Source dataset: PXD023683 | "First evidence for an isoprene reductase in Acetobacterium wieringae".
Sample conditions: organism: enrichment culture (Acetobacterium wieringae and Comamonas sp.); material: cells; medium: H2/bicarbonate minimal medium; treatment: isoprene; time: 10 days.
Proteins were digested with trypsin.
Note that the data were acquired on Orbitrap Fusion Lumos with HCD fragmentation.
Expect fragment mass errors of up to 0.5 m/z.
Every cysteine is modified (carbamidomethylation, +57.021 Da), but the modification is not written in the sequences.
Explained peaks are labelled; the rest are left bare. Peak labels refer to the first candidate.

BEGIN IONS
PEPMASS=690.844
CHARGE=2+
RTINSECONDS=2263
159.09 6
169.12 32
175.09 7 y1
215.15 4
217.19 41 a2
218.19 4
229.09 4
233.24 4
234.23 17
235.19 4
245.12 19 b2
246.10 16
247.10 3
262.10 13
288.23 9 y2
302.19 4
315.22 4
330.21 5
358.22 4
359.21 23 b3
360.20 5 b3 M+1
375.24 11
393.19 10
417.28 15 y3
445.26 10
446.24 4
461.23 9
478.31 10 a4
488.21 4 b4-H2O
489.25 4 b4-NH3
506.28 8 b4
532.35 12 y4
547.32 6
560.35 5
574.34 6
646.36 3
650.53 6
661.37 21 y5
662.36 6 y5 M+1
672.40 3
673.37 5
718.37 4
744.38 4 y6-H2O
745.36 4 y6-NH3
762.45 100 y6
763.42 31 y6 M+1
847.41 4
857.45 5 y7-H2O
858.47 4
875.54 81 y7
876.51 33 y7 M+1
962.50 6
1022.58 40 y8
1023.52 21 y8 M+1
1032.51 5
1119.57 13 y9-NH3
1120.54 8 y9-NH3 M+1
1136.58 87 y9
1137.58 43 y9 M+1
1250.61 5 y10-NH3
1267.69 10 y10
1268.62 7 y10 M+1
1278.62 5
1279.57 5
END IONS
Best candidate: LMNFLTEDEIR
Reliability: 50%
Other possibilities: LMNFLTEDELR (prob. 50%)
The sequence fits with Ile and with Leu.
Precursor neutral mass: 1379.673 Da